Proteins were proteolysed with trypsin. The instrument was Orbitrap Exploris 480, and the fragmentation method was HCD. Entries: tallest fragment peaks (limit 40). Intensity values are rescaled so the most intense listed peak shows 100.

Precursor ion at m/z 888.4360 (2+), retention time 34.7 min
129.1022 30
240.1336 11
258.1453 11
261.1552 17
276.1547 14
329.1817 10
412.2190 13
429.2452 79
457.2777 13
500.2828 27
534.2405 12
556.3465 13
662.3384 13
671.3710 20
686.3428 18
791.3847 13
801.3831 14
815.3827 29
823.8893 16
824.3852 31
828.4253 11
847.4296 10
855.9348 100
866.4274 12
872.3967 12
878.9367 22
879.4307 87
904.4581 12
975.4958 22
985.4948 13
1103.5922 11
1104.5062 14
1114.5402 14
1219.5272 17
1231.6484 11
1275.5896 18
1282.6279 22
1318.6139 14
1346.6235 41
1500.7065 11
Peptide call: TGQEEQKALEKEEEK, secure, 99%
Modifications: none
Formula: C73H122N20O31
Calculated monoisotopic mass: 1774.8585 Da
Precursor mass error: -0.6 ppm
Protein: Cell shape-determining protein MreC (mreC, A0A412P937)
Measured neutral mass: 1774.857 Da
Fragment matches: y1-H2O = 129.1022, y2-H2O = 258.1453, y2 = 276.1547, y4 = 534.2405, y5 = 662.3384, b12^2+ = 686.3428, y6 = 791.3847, b7 = 801.3831, b14^2+ = 815.3827, b8 = 872.3967, prec-H2O^2+ = 879.4307, y7 = 904.4581, y8 = 975.4958, b9 = 985.4948, y9 = 1103.5922, b10 = 1114.5402, y10 = 1231.6484, b13 = 1500.7065
Likely co-fragmented peptide: KAEKVDM[+15.9949]EAAGEAPANK, charge 2, m/z 887.94; its peaks: y2 = 261.1552, b3 = 329.1817, y4 = 429.2452, b4 = 457.2777, y5 = 500.2828, b5 = 556.3465, b6 = 671.3710, y9 = 828.4253, y12 = 1219.5272, b12 = 1275.5896, b13 = 1346.6235